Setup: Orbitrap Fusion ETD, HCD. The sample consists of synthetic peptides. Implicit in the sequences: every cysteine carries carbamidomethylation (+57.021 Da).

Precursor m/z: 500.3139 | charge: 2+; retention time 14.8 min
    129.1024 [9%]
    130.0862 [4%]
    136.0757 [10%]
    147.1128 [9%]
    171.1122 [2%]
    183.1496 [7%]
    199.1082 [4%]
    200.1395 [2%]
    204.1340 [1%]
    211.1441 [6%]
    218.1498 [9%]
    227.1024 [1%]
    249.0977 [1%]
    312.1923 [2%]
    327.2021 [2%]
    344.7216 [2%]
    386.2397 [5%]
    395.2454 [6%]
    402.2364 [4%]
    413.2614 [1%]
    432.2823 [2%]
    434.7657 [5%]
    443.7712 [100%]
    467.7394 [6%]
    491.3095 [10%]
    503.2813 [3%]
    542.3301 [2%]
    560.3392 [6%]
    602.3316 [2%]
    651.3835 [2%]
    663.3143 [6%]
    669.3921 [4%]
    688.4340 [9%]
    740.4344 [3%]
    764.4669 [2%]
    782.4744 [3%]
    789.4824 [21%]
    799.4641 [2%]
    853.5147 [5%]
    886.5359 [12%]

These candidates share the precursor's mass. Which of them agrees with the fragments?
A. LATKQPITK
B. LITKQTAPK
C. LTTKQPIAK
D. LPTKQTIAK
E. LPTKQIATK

LPTKQTIAK, labeled D.

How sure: 99%
Fragment assignments: 129.1024: y1-H2O, 130.0862: y1-NH3, 147.1128: y1, 171.1122: internal-PT-CO, 183.1496: a2, 199.1082: internal-PT, 200.1395: y2-H2O, 211.1441: b2, 218.1498: y2, 312.1923: b3, 327.2021: internal-PTK, 344.7216: y6(2+), 386.2397: y7-H2O(2+), 395.2454: y7(2+), 432.2823: y4, 434.7657: y8-H2O(2+), 443.7712: y8(2+), 491.3095: precursor-H2O(2+), 542.3301: y5-H2O, 560.3392: y5, 651.3835: b6-H2O, 669.3921: b6, 688.4340: y6, 764.4669: b7-H2O, 782.4744: b7, 789.4824: y7, 853.5147: b8, 886.5359: y8